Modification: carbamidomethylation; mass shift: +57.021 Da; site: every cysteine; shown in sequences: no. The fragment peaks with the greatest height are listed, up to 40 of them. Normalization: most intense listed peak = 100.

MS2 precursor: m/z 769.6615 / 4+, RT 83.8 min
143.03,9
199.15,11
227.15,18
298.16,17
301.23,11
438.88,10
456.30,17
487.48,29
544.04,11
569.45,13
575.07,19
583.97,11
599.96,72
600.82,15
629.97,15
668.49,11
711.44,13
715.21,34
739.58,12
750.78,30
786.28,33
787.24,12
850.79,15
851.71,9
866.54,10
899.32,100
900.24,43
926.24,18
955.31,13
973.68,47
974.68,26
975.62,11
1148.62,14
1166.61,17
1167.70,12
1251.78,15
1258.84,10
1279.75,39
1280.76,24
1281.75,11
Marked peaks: 143.03 is b2, 301.23 is b4, 438.88 is y8(2+), 456.30 is y4, 487.48 is y9(2+), 544.04 is y10(2+), 569.45 is y5, 583.97 is b12(2+), 599.96 is y18(3+), 629.97 is y12(2+), 668.49 is y6, 715.21 is y14(2+), 739.58 is y7, 750.78 is y15(2+), 786.28 is y16(2+), 850.79 is y17(2+), 899.32 is y18(2+), 926.24 is y27(3+), 973.68 is y9, 974.68 is y9 isotope, 1148.62 is b12-H2O, 1166.61 is b12, 1167.70 is b12 isotope, 1258.84 is y12, 1279.75 is b13, 1280.76 is b13 isotope
Plausible peptides: {"AAASPPRDPTDSLPEAAGLGDIPHAVLPLAR": "99%"}
PTMs: none; Chemical formula: C135H219N39O43; Monoisotopic mass: 3074.6149 Da; Share of listed intensity explained: 75%; Bond coverage: 16 of 30; From protein: Uncharacterized protein (TGME49_312420, S8EY22); Position in protein: 628-658; Taxon: Toxoplasma gondii; Order taken from the database: A3-S4, P5-S12, G18-L19, G20-D21, P28-R31

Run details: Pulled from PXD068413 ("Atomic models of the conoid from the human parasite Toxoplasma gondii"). The sample was obtained from Toxoplasma gondii. Proteolysis: trypsin. Instrument | Orbitrap Eclipse. Fragment masses are of low resolution, good to about 0.5 m/z.